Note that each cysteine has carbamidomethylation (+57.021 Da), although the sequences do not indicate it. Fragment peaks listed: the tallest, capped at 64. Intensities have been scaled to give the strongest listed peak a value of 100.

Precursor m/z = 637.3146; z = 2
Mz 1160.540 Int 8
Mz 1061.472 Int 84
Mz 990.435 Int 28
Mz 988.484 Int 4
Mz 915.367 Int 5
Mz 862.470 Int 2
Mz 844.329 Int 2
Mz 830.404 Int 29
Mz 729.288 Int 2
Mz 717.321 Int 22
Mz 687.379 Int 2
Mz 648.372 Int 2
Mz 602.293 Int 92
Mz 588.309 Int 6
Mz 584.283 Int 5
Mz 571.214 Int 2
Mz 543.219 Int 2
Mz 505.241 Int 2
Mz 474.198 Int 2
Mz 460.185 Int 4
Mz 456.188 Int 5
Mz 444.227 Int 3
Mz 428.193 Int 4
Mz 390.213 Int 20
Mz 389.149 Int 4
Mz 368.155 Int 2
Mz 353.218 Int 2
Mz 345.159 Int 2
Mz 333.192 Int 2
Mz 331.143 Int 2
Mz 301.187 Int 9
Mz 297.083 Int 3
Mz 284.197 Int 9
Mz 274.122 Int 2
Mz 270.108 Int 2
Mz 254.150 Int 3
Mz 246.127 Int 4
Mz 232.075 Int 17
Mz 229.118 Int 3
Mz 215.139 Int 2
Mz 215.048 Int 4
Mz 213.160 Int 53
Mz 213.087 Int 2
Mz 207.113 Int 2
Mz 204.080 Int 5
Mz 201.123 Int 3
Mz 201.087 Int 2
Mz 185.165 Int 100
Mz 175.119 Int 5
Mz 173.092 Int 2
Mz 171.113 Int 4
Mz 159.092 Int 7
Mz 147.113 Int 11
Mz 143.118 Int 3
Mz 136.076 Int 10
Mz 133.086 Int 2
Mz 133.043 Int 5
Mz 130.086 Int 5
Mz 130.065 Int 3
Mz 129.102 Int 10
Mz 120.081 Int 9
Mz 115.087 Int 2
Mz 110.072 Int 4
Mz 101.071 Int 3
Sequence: IVACLDPDGWK (99%)
Precursor error: -2.0 ppm; Precursor neutral mass: 1272.615 Da
Peaks accounted for:
129.102 y1-H2O
130.086 y1-NH3
133.043 immonium C(cam)
143.118 internal-VA-CO
147.113 y1
159.092 immonium W
171.113 internal-VA
185.165 a2
201.123 internal-LD-CO
204.080 internal-AC-CO
213.087 internal-DP
213.160 b2
229.118 internal-LD
232.075 internal-AC
246.127 internal-CL-CO
270.108 internal-PDG
274.122 internal-CL
284.197 b3
331.143 internal-VAC
333.192 y2
345.159 internal-ACL
389.149 internal-CLD
390.213 y3
444.227 b4
456.188 internal-PDGW
460.185 internal-ACLD
505.241 y4
584.283 y5-H2O
602.293 y5
717.321 y6
830.404 y7
990.435 y8
1061.472 y9
1160.540 y10

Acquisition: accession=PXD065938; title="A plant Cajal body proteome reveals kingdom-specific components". Sample organism: Nicotiana benthamiana. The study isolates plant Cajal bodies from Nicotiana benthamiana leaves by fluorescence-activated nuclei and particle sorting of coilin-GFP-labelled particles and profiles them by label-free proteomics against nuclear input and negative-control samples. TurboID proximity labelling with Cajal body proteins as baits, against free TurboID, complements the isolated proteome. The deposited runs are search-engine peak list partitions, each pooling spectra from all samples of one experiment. Proteins were cut into peptides with trypsin. Fragment m/z values are singly charged equivalents where a charge could be assigned, and as recorded otherwise.